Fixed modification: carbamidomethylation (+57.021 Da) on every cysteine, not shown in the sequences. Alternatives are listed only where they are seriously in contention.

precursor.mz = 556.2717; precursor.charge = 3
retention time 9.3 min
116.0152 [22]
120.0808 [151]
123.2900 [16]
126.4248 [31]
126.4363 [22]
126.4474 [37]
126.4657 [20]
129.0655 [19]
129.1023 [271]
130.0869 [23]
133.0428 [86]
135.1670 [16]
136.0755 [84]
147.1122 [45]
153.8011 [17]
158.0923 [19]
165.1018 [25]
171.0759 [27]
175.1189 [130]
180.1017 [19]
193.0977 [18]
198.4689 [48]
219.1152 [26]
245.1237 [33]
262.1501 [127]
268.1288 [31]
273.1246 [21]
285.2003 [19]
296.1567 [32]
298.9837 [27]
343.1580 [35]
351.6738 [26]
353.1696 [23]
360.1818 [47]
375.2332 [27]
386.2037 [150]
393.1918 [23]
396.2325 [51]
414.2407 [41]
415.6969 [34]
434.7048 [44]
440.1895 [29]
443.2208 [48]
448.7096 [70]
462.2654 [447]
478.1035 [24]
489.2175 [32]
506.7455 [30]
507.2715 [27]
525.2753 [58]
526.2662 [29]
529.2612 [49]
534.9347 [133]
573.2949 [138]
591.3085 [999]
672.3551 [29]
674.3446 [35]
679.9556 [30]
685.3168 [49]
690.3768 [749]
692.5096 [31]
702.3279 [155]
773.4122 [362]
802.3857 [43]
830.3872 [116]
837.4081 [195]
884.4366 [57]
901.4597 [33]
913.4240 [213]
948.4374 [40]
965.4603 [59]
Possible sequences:
  RKECQQM(+15.99)VESLSR - confident
Modifications: oxidation on M7 | Elemental formula: C65H115N23O24S2 | Calculated mass: 1665.7927 Da | Precursor error: +0.4 ppm | Matched intensity: 70% | Protein match: Vacuolar protein sorting-associated protein 1 (SMACR_04485, A0A8S8ZX08) | Residues: 685-697 | Species: Sordaria macrospora | Residues the ladder does not order: R1-K2, C4-Q5
Peak identities: Imm-C(cam) 133.0428, y1-NH3 158.0923, y1 175.1189, y2-NH3 245.1237, y2 262.1501, b2 285.2003, y5^2 296.1567, b5-NH3^2 343.1580, b5^2 351.6738, y3 375.2332, b3-H2O 396.2325, b3 414.2407, b6^2 415.6969, y4 462.2654, b7^2 489.2175, p-CH4SO^3 534.9347, y5-H2O 573.2949, y5 591.3085, y6-H2O 672.3551, b5-NH3 685.3168, y6 690.3768, b5 702.3279, y7-CH4SO 773.4122, b6 830.3872, y7 837.4081, b7-CH4SO 913.4240, y8-NH3 948.4374, y8 965.4603

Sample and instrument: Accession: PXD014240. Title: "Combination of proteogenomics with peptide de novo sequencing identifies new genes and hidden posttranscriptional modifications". Species: Sordaria macrospora. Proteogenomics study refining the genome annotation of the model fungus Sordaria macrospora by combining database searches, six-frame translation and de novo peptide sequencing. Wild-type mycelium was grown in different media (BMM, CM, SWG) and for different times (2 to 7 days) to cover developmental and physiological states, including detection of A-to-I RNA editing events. Sample details: strain: R19027 (wild type); genotype: wild type; genome: PRJNA391581; material: mycelium; time: 7 days; medium: BMM liquid medium; method: trypsin digestion, pH 8. The protein sample was treated with trypsin for digestion.